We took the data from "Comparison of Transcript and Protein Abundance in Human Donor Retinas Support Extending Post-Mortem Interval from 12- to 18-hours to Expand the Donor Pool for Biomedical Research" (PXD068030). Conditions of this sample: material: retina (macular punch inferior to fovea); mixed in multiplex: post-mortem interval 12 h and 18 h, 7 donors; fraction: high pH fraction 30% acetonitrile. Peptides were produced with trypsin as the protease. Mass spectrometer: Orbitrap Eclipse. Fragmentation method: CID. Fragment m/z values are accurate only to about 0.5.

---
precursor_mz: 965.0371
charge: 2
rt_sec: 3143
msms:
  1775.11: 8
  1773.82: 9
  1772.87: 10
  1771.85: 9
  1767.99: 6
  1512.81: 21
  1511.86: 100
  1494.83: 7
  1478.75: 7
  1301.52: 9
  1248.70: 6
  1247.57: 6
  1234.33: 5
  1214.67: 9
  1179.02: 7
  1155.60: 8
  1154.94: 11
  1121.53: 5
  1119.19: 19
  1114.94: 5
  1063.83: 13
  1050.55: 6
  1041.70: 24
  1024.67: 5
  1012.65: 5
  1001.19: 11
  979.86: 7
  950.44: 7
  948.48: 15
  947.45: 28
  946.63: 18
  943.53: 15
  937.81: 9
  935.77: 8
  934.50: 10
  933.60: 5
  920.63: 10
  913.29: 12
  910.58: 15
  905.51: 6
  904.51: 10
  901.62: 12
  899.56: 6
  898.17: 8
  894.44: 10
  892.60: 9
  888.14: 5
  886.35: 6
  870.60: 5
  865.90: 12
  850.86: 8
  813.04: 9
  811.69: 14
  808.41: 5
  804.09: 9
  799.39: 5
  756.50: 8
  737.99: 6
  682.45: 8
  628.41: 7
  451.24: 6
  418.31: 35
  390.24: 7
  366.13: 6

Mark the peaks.
390.24 a1, 418.31 b1, 451.24 y1, 628.41 b3, 682.45 y3, 756.50 y11^2+, 811.69 y4, 899.56 b6-H2O, 1012.65 y6, 1214.67 y8, 1247.57 b9, 1248.70 b9 isotope, 1301.52 y9, 1478.75 b11, 1494.83 y11-NH3, 1511.86 y11, 1512.81 y11 isotope

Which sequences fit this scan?
  (+304.21)-LPLSTTSNEAC(+57.02)K(+304.21) [99%]

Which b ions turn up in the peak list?
b1, b3, b9 and b11.

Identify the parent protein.
Tetratricopeptide repeat protein 38 (TTC38, Q5R3I4), residues 18 to 29.

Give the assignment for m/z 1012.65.
The ion observed at m/z 1012.65 is y6. It represents the last 6 residues (SNEACK), charge 1+.